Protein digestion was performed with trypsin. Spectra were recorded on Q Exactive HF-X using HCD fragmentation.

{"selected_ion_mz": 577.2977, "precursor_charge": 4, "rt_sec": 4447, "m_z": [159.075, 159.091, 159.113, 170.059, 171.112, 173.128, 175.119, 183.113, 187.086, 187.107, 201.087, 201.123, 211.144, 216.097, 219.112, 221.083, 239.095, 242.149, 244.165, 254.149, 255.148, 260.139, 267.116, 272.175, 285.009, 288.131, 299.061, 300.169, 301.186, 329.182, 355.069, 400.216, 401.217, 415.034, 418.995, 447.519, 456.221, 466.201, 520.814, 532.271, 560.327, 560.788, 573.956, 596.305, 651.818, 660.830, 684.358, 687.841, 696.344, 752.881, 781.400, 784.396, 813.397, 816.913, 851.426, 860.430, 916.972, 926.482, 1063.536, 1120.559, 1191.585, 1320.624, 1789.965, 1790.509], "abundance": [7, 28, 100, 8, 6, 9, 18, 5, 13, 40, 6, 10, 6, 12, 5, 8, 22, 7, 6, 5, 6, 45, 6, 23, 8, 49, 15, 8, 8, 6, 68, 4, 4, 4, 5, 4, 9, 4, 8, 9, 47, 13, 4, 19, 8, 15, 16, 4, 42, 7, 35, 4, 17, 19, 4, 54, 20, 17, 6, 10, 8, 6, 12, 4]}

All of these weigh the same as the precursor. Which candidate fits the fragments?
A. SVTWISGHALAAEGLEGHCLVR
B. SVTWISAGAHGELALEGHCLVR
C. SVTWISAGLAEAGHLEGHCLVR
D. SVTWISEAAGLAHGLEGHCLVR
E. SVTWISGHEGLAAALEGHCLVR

C
A count of matched b and y ions gives 9 for A, 11 for B, 20 for C, 13 for D and 9 for E.

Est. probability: 99%
Peaks accounted for: 159.113 a2; 860.430 y17++; 288.131 int(TW); 260.139 int(TW-CO); 696.344 y13++; 187.107 b2; 781.400 y15++; 159.091 imm(W); 272.175 int(WI-CO); 916.972 y18++; 816.913 y16++; 596.305 y11++; 175.119 y1; 813.397 y7; 926.482 y8; 684.358 y6; 660.830 y12++; 560.788 y10++; 216.097 int(SAG); 1120.559 y10; 201.123 int(VT); 173.128 int(VT-CO); 532.271 y9++; 456.221 b4-H2O; 651.818 y12-H2O++; 300.169 int(WI); 1191.585 y11; 159.075 int(SA); 752.881 y14++; 242.149 int(AGL); 171.112 int(GL); 329.182 int(ISAG); 201.087 int(AE); 1063.536 y9; 1320.624 y12; 183.113 int(VT-H2O); 784.396 b8-H2O; 401.217 int(TWI); 573.956 y17+++; 687.841 y13-NH3++; 851.426 y17-H2O++